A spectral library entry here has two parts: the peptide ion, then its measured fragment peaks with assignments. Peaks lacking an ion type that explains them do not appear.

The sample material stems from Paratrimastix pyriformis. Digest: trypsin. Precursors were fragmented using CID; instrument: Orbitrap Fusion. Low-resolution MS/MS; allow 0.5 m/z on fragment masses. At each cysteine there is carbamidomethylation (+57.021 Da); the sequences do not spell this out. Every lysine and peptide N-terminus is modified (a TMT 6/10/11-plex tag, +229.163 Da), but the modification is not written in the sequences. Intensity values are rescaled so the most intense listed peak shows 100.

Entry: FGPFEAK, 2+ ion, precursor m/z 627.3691
349.2 26 a1
376.2 43 y1
377.2 54 b1
434.3 37 b2
447.3 62 y2
448.3 7 y2 13C
576.4 23 y3
618.3 25 prec-H2O^2
678.4 14 b4
723.4 7 y4
807.4 45 b5
808.5 5 b5 13C
820.4 46 y5
877.4 100 y6
878.6 20 y6 13C
Assignment confidence: very strong

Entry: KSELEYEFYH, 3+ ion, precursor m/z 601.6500
301.1 3 y2-H2O
319.2 5 y2
402.3 5 b3^2
466.3 3 y3
523.3 14 b5^2
669.4 52 b7^2
743.0 100 b8^2
758.3 2 y5
824.5 78 b9^2
Assignment confidence: very strong

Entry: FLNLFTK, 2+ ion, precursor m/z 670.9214
349.2 18 a1
376.3 37 y1
377.3 65 b1
462.3 12 a2
477.3 50 y2
478.2 4 y2 13C
490.3 50 b2
491.2 3 b2 13C
576.4 8 a3
604.3 60 b3
605.4 8 b3 13C
624.3 83 y3
625.4 7 y3 13C
662.2 100 prec-H2O^2
689.4 15 a4
717.5 57 b4
737.4 39 y4
834.5 9 y5-NH3
836.4 6 a5
851.5 81 y5
864.5 43 b5
964.6 80 y6
965.8 26 y6 13C
Assignment confidence: very strong

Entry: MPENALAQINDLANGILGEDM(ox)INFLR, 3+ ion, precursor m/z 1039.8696
361.1 7 b1
478.7 10 b7^2
542.8 9 b8^2
549.2 13 y4
662.4 10 y5
805.9 9 b13^2
891.7 100 b15^2
924.6 22 y7
939.1 15 b16-H2O^2
948.1 22 b16^2
956.5 13 b7
960.9 9 y17^2
1005.0 22 b17^2
1084.5 14 b8
1085.6 7 b8 13C
1110.6 67 y9
1111.6 31 y9 13C
1197.7 21 b9
1223.7 25 y10
1224.6 23 y10 13C
1415.9 17 b24^2
1472.7 11 b25^2
1507.9 6 y13
1539.9 7 b12
1578.7 7 y14
1610.9 11 b13
1611.7 6 b13 13C
1725.0 6 b14
Assignment confidence: very strong

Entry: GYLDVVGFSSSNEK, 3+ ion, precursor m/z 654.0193
376.3 40 y1
377.4 6 y1 13C
467.1 22 b7^2
505.3 35 y2
514.4 8 y7^2
540.7 54 b8^2
542.6 9 y8^2
584.3 44 b9^2
602.3 7 y3-NH3
619.0 59 b10-H2O^2
642.1 100 y10^2
678.2 5 b4
706.4 17 y4
719.9 12 b12-H2O^2 or b12-NH3^2
777.3 18 b5
784.0 5 b13-H2O^2
793.0 60 b13^2
863.4 7 y6-NH3
876.5 25 b6
880.4 14 y6
933.6 37 b7
1080.5 13 b8
1167.7 5 b9
Assignment confidence: very strong

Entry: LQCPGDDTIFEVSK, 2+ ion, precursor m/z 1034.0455
343.3 30 b1
376.3 24 y1
463.3 58 y2
464.2 12 y2 13C
471.2 58 b2
472.2 20 b2 13C
562.4 64 y3
603.3 32 a3
631.3 74 b3
632.3 21 b3 13C
691.4 20 y4
692.2 10 y4 13C
838.4 37 y5
900.4 100 b6
951.6 8 y6
1015.5 85 b7
1052.7 62 y7
1053.6 50 y7 13C
1116.5 19 b8
1117.6 12 b8 13C
1167.7 91 y8
1229.7 15 b9
1376.8 20 b10
1377.8 15 b10 13C
1436.8 78 y11
1596.8 18 y12
1604.8 18 b12
Assignment confidence: very strong